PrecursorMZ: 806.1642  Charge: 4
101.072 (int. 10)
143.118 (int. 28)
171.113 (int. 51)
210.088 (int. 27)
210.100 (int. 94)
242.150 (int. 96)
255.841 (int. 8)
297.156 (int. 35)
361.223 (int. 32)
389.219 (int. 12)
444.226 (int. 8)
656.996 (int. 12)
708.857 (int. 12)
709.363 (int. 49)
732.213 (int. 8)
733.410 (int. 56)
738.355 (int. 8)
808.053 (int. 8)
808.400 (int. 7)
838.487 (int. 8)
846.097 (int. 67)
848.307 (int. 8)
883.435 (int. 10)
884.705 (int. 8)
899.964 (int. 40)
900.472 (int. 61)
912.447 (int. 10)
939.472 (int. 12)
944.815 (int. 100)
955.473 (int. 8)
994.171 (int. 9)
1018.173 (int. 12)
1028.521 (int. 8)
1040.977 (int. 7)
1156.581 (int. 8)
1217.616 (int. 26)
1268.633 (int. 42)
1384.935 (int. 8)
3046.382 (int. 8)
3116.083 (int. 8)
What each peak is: y6 at 733.410 | y10 at 1217.616 | y15²⁺ at 899.964 | y17²⁺ +Q[Deamidated]Q at 1028.521 | y19²⁺ +QQ at 1156.581 | y25³⁺ at 994.171 | b2 +GL at 171.113 | b3 +A at 242.150 | b4 +F at 389.219 | a2 at 143.118 | a4 at 361.223 | internal-PAQ at 297.156 | internal-FPAQ at 444.226 | Imm-Q at 101.072 | y15²⁺+i at 900.472
Leading candidate: GLAFPAQPQQQQ[Deamidated]QPPHHLPQQMPVQHPR (very weak); GLAFPAQPQQQQQ[Deamidated]PPHHLPQQMPVQHPR (very weak); GLAFPAQPQQQQQPPHHLPQQMPVQHPR picked at isotope +1 (very weak); GLAFPAQ[Deamidated]PQQQQQPPHHLPQQMPVQHPR (very weak)
Observed mass: 3220.628 Da

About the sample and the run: Sample source (organism): Homo sapiens. Experimental condition: strain: U2OS; material: cells; method: Q Exactive HF; fraction: F6. Fragmentation mode: HCD.